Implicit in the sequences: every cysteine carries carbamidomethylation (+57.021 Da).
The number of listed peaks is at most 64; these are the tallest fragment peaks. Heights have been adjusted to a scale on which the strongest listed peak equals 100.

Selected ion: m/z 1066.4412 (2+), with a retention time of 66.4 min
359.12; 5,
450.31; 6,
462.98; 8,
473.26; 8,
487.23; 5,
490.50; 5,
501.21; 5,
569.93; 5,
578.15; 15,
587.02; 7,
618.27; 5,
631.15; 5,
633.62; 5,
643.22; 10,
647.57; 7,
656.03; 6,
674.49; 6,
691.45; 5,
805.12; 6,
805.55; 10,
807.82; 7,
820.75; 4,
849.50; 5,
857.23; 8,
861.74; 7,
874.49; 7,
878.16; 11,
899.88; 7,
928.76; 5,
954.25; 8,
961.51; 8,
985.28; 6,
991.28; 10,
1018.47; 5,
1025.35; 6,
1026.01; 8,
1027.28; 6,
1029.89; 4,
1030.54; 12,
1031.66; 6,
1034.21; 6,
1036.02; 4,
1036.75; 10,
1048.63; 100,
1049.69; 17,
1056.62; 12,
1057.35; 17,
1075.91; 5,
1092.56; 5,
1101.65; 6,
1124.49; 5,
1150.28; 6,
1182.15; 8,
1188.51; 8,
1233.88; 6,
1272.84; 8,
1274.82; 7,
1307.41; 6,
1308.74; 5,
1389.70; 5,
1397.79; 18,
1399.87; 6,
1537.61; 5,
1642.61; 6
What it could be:
1. QFLECM(ox)TNTGENLDQCR	99%
Modifications: oxidation on M6 | Monoisotopic mass: 2130.8769 Da | Precursor error: -4.2 ppm | Matched intensity: 19% | Source protein: CHCH domain-containing protein (AB1Y20_008365, A0AB34IUC2) | Location: 106-122 | Species: Prymnesium parvum | Order not shown by the fragments: Q1-F2, L3-E4, C5-M6, T7-N8, G10-E11, N12-L13, Q15-R17
Peak identities: y3 at 462.98, b4-NH3 at 501.21, y4 at 578.15, y6 at 805.55, y13++ at 807.82, y15++ at 928.76, y8 at 991.28, precursor-H2O++ at 1057.35, y9 at 1092.56, b9-NH3 at 1124.49, y10-H2O at 1188.51, y11 at 1307.41, b13-NH3 at 1537.61

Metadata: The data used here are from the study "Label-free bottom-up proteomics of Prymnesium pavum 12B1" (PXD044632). Biological source: Prymnesium parvum. Recorded for this sample: strain: 12B1; material: lyophilized cell pellet; extract: tryptic peptides (urea/SDS lysate). Protease for the digest: trypsin. How were the spectra acquired? On Orbitrap Fusion, using CID. The fragment scans are low resolution (about ±0.5 m/z).